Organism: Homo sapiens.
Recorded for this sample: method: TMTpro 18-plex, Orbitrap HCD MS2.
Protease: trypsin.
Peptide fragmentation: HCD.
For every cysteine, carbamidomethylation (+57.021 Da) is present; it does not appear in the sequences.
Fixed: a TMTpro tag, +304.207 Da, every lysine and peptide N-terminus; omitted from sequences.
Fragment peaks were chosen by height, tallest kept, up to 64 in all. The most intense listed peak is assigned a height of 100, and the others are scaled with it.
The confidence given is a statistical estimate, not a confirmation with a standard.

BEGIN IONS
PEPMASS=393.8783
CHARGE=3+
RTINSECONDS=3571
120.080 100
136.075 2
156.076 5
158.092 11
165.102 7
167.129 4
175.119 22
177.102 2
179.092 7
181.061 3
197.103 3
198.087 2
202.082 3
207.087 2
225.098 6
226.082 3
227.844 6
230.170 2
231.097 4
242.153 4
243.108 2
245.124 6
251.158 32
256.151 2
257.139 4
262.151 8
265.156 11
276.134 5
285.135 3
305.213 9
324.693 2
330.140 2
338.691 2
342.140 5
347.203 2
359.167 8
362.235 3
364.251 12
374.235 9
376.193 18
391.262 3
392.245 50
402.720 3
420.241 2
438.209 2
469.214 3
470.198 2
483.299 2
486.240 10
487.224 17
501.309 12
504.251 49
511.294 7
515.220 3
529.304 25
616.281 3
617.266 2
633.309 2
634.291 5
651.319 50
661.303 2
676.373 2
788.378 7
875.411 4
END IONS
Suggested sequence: SHFQNSR
Reliability: secure
Modified residues: only the fixed ones
Elemental formula: C44[13C]7H79N15[15N]2O15
Precursor error: +1.2 ppm
Matched intensity: 76%
Bond coverage: 6 of 6
Precursor neutral mass: 1178.613 Da
Assignments: 175.119 = y1; 262.151 = y2; 376.193 = y3; 504.251 = y4; 651.319 = y5; 788.378 = y6; 392.245 = b1; 529.304 = b2; 265.156 = b2 2+; 676.373 = b3; 338.691 = b3 2+; 402.720 = b4 2+; 158.092 = y1-NH3; 245.124 = y2-NH3; 359.167 = y3-NH3; 486.240 = y4-H2O; 487.224 = y4-NH3; 633.309 = y5-H2O; 634.291 = y5-NH3; 511.294 = b2-H2O; 256.151 = b2-H2O 2+; 364.251 = a1; 501.309 = a2; 202.082 = internal NS; 243.108 = internal QN; 257.139 = internal HF-CO; 276.134 = internal FQ; 285.135 = internal HF; 330.140 = internal QNS; 120.080 = immonium F; 305.213 = intact tag